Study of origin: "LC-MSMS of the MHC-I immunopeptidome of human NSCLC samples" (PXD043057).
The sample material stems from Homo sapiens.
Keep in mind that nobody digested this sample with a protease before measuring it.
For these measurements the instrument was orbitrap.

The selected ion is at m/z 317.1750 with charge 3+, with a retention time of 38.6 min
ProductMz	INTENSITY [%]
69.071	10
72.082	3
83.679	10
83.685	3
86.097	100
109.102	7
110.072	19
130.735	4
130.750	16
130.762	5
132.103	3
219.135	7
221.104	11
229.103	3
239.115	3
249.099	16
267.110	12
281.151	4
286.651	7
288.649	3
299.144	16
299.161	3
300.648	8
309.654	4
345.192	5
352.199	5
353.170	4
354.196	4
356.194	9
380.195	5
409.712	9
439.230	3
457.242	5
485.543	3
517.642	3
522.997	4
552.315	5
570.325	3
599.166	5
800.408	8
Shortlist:
  IEHITHSL: tentative
  LEHITHSL: doubtful
Leucine and isoleucine cannot be told apart here.
Peak identities, taking the likeliest candidate: 86.097: immonium L/I | 110.072: immonium H | 132.103: y1 | 219.135: y2 | 221.104: internal TH-H2O | 239.115: internal TH | 249.099: internal EH-H2O | 267.110: internal EH | 345.192: y6-H2O²⁺ | 352.199: a3 | 354.196: y6²⁺ | 356.194: y3 | 380.195: b3 | 409.712: b7²⁺ | 439.230: y4-H2O | 457.242: y4 | 552.315: y5-H2O | 570.325: y5 | 800.408: b7-H2O